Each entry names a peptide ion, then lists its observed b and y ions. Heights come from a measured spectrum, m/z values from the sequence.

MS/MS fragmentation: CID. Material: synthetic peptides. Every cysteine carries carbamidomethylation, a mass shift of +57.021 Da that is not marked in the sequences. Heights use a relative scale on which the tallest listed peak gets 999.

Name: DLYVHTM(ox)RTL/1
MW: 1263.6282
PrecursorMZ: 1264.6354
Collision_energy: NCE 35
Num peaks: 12
389.251 5 y3
536.286 9 y4
628.309 18 b5
637.334 13 y5
729.357 29 b6
774.393 14 y6
873.461 13 y7
876.392 9 b7
1032.493 98 b8
1036.524 42 y8
1133.541 83 b9
1149.609 999 y9

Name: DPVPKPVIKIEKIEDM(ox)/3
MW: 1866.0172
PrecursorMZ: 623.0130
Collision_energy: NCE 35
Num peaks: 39
213.087 18 b2
269.155 1 b5 2+
281.080 26 y2
312.155 87 b3
326.155 1 y5 2+
367.216 2 b7 2+
409.208 2 b4
410.123 11 y3
423.758 4 b8 2+
511.265 49 y8 2+
523.207 16 y4
537.303 6 b5
567.807 21 y9 2+
608.869 13 b11 2+
617.342 1 y10 2+
634.356 13 b6
651.302 44 y5
665.868 184 y11 2+
672.916 16 b12 2+
729.458 44 b13 2+
729.915 44 y12 2+
733.424 19 b7
778.442 999 y13 2+
780.344 143 y6
793.979 134 b14 2+
827.976 97 y14 2+
846.508 52 b8
851.493 120 b15 2+
876.502 6 y15 2+
893.428 145 y7
974.603 22 b9
1021.523 25 y8
1087.687 1 b10
1134.608 6 y9
1216.730 1 b11
1233.676 1 y10
1330.729 21 y11
1344.825 1 b12
1457.909 1 b13

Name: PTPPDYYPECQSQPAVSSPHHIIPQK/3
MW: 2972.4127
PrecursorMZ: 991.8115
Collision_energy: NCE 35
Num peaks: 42
368.229 46 y6 2+
372.224 299 y3
393.213 167 b4
485.285 82 y8 2+
485.308 82 y4
508.240 26 b5
572.317 62 y10 2+
598.392 103 y5
621.851 18 y11 2+
657.370 119 y12 2+
671.304 169 b6
705.896 238 y13 2+
735.451 181 y6
769.926 264 y14 2+
813.442 117 y15 2+
834.367 983 b7
872.510 180 y7
877.471 449 y16 2+
931.420 176 b8
957.486 425 y17 2+
1056.595 185 y9
1060.462 136 b9
1070.534 756 y19 2+
1143.627 345 y10
1152.066 500 y20 2+
1188.521 192 b21 2+
1220.493 25 b10
1233.597 436 y21 2+
1242.695 172 y11
1291.111 253 y22 2+
1313.732 80 y12
1348.551 236 b11
1350.132 98 b24 2+
1388.163 999 y24 2+
1410.785 362 y13
1435.583 24 b12
1438.687 16 y25 2+
1538.844 50 y14
1563.642 87 b13
1625.876 38 y15
1830.800 17 b16
1917.832 62 b17